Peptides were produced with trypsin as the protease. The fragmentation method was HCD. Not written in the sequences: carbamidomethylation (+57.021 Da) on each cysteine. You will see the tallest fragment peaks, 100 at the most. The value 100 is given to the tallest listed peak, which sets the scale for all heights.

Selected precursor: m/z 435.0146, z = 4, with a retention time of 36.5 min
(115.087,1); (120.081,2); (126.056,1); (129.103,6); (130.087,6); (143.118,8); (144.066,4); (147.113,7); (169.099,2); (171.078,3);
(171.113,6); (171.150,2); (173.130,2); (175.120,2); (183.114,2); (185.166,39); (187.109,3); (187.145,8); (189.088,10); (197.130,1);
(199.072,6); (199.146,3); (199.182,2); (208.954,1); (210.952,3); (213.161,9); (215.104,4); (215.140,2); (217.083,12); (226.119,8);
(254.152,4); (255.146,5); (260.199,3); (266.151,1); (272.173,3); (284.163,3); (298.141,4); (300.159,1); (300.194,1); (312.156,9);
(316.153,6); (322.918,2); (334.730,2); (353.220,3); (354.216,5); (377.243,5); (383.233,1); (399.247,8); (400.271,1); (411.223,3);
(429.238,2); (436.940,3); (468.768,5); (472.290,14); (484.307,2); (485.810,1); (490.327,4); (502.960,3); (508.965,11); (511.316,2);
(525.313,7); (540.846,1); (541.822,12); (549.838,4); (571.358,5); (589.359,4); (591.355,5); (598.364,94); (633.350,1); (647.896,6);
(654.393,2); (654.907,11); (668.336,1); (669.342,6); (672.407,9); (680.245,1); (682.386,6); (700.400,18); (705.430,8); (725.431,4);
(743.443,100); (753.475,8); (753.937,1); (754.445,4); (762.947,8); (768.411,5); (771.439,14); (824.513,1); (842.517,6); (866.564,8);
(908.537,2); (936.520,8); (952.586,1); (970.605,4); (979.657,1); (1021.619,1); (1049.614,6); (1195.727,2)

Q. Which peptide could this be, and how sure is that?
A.
1. LVDTLPQKPRESIIK: almost certain, 99%

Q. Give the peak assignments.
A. 147.113 [y1], 260.199 [y2], 187.145 [y3++], 589.359 [y5], 842.517 [y7], 970.605 [y8], 485.810 [y8++], 549.838 [y9++], 1195.727 [y10], 598.364 [y10++], 399.247 [y10+++], 654.907 [y11++], 436.940 [y11+++], 705.430 [y12++], 353.220 [y12++++], 762.947 [y13++], 508.965 [y13+++], 213.161 [b2], 429.238 [b4], 129.103 [y1-H2O], 130.087 [y1-NH3], 824.513 [y7-H2O], 952.586 [y8-H2O], 753.937 [y13-H2O++], 411.223 [b4-H2O], 185.166 [a2], 300.194 [a3], 298.141 [int(VDT-H2O)], 316.153 [int(VDT)], 354.216 [int(PQK)]